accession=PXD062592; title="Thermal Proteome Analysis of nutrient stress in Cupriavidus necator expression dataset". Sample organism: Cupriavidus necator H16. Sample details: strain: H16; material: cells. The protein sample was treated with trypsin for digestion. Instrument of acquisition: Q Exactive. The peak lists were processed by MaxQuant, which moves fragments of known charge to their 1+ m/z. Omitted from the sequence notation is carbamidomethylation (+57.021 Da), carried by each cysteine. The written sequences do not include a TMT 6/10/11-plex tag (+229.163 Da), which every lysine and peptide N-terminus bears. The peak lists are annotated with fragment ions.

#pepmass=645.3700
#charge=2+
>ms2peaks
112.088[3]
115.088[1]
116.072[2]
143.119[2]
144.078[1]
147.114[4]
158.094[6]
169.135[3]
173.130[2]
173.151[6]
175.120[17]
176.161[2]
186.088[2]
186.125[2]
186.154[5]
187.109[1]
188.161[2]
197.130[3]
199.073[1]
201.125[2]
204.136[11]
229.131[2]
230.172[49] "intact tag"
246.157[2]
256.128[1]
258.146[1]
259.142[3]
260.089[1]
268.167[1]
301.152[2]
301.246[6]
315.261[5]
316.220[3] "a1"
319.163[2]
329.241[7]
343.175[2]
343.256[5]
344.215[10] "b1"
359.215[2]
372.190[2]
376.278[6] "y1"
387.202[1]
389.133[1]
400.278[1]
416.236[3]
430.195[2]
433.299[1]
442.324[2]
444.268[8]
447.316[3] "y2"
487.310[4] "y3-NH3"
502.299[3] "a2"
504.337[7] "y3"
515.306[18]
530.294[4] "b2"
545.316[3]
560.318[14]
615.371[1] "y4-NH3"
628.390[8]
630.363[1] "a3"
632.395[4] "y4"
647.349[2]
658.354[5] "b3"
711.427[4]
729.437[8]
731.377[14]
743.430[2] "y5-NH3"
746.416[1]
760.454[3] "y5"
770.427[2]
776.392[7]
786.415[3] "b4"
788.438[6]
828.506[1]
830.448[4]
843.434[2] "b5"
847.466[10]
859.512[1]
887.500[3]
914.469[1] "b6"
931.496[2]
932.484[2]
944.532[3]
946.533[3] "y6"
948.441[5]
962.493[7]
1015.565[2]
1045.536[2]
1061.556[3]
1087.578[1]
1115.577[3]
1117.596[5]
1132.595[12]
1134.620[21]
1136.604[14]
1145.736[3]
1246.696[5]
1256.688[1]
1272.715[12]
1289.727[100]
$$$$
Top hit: NWQQGAK
Match probability: 90%
Other candidates: none
Monoisotopic mass: 1288.7294 Da
Mass error: -3.0 ppm
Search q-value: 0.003
Protein match: DUF2059 domain-containing protein (H16_A0790, Q0KDI4)
Protein positions: 54-60